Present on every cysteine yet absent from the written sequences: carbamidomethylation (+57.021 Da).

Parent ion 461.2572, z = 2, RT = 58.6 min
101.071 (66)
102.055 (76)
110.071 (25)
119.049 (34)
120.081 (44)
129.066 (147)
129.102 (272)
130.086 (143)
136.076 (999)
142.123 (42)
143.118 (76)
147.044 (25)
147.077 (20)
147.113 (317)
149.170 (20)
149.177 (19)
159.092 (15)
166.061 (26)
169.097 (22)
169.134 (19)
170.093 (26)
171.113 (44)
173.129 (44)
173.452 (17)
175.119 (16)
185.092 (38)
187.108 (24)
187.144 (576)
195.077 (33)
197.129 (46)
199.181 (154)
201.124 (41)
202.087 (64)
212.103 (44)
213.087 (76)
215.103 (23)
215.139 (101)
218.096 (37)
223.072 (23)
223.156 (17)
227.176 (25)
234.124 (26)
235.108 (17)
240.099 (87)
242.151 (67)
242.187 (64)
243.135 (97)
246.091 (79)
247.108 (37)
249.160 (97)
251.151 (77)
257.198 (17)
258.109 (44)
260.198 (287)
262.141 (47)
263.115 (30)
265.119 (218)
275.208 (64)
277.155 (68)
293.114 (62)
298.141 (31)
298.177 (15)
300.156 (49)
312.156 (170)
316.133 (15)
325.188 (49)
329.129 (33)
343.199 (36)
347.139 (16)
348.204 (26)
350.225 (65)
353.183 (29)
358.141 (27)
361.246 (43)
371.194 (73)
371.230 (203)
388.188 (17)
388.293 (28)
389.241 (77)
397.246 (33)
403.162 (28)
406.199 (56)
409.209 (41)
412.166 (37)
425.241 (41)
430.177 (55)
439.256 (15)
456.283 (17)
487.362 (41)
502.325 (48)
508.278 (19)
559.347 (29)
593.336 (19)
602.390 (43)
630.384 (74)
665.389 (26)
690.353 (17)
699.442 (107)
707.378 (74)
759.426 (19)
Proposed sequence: TINMTTLK
ID confidence: low, 50%
Other possibilities: TLNMTTLK, low, 50%
I/L variants: identical fragment masses.
Neutral mass: 920.500 Da
Ions assigned (top candidate):
a2 187.144
y1 147.113
y2 260.198
y1-H2O 129.102
b3-NH3 312.156
y1-NH3 130.086
b2 215.139
y6 707.378
y2-H2O 242.187
b2-H2O 197.129
y3 361.246
internal NMT-H2O 329.129
y5 593.336
y6-NH3 690.353
internal NMT 347.139
Likely also present: YEAGIELK (2+), giving b2 293.114, y3 389.241, y4 502.325, y5 559.347, y6 630.384, y7 759.426

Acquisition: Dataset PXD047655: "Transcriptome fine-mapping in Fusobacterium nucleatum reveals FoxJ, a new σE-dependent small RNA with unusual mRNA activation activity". The sample originates from Fusobacterium nucleatum subsp. nucleatum ATCC 23726. Recorded for this sample: strain: ATCC 23726; material: cells; genome: NZ_CP028109.1. Digestion: trypsin. MS2 spectra: HCD, acquired on Orbitrap Fusion.